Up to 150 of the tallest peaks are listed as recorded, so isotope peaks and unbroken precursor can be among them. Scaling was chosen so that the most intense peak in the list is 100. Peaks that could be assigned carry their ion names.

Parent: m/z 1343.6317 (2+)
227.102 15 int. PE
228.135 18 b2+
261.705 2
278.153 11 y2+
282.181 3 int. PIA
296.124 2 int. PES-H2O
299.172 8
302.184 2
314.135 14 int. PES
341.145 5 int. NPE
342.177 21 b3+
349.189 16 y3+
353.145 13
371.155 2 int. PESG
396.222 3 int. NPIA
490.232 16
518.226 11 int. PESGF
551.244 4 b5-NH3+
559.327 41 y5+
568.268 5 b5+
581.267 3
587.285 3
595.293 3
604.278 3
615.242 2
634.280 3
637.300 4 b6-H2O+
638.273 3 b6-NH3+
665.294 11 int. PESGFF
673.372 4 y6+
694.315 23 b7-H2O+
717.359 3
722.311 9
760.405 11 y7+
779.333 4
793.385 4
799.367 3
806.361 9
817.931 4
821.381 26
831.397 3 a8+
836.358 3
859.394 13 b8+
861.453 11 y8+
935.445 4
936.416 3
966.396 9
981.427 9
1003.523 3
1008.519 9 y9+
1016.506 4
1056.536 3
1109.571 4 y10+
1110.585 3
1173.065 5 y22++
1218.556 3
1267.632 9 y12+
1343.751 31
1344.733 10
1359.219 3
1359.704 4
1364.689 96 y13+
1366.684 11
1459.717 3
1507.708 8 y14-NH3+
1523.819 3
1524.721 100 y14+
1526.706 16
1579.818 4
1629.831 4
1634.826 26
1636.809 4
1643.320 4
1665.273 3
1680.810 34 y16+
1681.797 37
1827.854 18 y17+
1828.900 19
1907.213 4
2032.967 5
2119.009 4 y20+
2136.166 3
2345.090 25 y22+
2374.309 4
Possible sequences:
* [Carbamyl]-AINPESGFFGVC[Carbamidomethyl]PGTTFTSNPIAMK - 0.85
* another sequence or form - 0.15
Modifications: carbamylation on the N-terminus and carbamidomethylation on C12
Chemical formula: C119H180N30O37S2
Calculated mass: 2685.2567 Da
Precursor mass error: -2.9 ppm
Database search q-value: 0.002
From protein: phosphoenolpyruvate carboxykinase (GTP) (NEMVEDRAFT_v1g166166, A7S416)
Organism: Nematostella vectensis

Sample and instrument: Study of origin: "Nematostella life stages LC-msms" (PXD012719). Biological source: Nematostella vectensis. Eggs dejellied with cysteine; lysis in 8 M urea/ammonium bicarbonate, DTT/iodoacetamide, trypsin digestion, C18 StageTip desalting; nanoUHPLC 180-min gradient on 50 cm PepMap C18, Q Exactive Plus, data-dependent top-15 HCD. Protease: trypsin. Fragment peaks have been charge-reduced to 1+ wherever their charge could be determined.